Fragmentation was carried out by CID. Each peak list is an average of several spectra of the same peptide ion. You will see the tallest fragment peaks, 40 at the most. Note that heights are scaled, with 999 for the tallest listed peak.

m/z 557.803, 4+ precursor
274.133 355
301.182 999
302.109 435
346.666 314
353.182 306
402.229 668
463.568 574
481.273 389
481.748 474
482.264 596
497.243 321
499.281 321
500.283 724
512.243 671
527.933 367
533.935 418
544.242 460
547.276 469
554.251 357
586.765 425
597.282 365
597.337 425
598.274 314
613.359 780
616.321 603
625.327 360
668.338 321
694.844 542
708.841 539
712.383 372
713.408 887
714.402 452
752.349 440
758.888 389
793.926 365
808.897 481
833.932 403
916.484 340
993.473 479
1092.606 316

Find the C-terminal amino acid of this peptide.
K, lysine.

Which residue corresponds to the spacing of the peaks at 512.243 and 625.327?
For a gap of 113.084, the match is leucine or isoleucine (L/I), with residue mass 113.084.

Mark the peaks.
y3 301.18 | y4 402.23 | y5 499.28 | y7 713.41 | y17++ 916.48 | b4 512.24 | b5 625.33 | b8++ 481.75 | b9++ 547.28 | b12++ 708.84 | b14++ 808.90 | y5-H2O 481.27 | y5-NH3 482.26 | y15-NH3++ 793.93 | a5 597.34 | int WD 302.11 | int PTPG 353.18 | y7 isotope 714.40

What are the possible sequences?
PLWDIISHMVSHVTLPTPGK
P(correct): 99%